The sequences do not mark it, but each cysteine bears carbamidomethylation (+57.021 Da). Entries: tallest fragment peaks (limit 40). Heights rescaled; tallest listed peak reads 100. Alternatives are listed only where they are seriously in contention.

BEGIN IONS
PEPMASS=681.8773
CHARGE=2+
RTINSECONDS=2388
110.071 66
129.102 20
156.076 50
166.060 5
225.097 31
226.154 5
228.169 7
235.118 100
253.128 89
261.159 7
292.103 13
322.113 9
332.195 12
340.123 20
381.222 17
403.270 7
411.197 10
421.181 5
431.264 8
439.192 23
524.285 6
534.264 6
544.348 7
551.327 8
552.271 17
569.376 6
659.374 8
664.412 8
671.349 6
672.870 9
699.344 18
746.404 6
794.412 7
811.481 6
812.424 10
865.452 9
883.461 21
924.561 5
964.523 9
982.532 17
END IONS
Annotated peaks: 110.071 = immonium H; 156.076 = y1; 225.097 = b2; 226.154 = internal-KP; 228.169 = internal-VK; 235.118 = y2-H2O; 253.128 = y2; 261.159 = internal-LF; 322.113 = b3-H2O; 332.195 = internal-FLA; 340.123 = b3; 381.222 = y3; 411.197 = a4; 421.181 = b4-H2O; 431.264 = internal-FLAV; 439.192 = b4; 534.264 = b5-H2O; 551.327 = y5; 552.271 = b5; 664.412 = y6; 671.349 = a6; 672.870 = parent-H2O(2+); 699.344 = b6; 794.412 = b7-H2O; 811.481 = y7; 812.424 = b7; 865.452 = b8-H2O; 883.461 = b8; 924.561 = y8; 964.523 = b9-H2O; 982.532 = b9
What it could be:
* HSDVLFLAVKPH: confident, 99%
Elemental formula: C64H99N17O16
Intensity explained: 89%

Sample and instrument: Material from Homo sapiens was analysed. Fragment ions were generated by HCD.